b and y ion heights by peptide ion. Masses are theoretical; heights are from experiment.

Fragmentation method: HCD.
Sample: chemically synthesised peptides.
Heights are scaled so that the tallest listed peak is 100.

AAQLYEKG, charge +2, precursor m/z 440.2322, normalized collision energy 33
- 136.074:65 Imm-Y
- 143.081:66 b(2)
- 204.134:100 y(2)
- 248.624:9 y(4)^2+
- 271.140:39 b(3)
- 333.177:44 y(3)
- 369.195:1 y(6)^2+
- 384.224:5 b(4)
- 496.240:81 y(4)
- 609.324:58 y(5)
- 737.383:20 y(6)
- 808.420:13 y(7)

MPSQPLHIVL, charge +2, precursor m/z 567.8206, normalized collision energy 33
- 132.102:6 y(1)
- 229.101:10 b(2)
- 231.170:16 y(2)
- 316.133:7 b(3)
- 396.197:100 b(7)^2+
- 444.191:10 b(4)
- 452.739:20 b(8)^2+
- 481.313:13 y(4)
- 502.300:17 y(9)^2+
- 541.244:2 b(5)
- 654.328:27 b(6)
- 691.450:25 y(6)
- 791.387:50 b(7)
- 819.509:2 y(7)
- 904.471:8 b(8)
- 906.541:13 y(8)
- 1003.594:14 y(9)

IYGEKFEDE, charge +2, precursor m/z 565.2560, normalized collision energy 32
- 148.060:17 y(1)
- 263.087:16 y(2)
- 277.155:22 b(2)
- 334.176:5 b(3)
- 508.714:3 y(8)^2+
- 539.198:7 y(4)
- 667.293:25 y(5)
- 738.382:4 b(6)
- 796.336:6 y(6)
- 853.357:100 y(7)
- 1016.421:50 y(8)

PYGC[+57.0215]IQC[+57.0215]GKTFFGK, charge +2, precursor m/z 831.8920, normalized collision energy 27
- 147.113:36 y(1)
- 204.134:63 y(2)
- 261.123:31 b(2)
- 318.145:20 b(3)
- 351.203:62 y(3)
- 478.175:50 b(4)
- 498.271:43 y(4)
- 591.260:41 b(5)
- 599.319:27 y(5)
- 701.834:91 y(12)^2+
- 719.318:27 b(6)
- 783.366:100 y(13)^2+
- 784.435:45 y(7)
- 879.349:14 b(7)
- 944.466:67 y(8)
- 1064.465:25 b(9)
- 1072.524:49 y(9)
- 1185.609:50 y(10)
- 1312.581:22 b(11)
- 1345.639:17 y(11)
- 1402.661:56 y(12)
- 1459.650:29 b(12)
- 1565.724:21 y(13)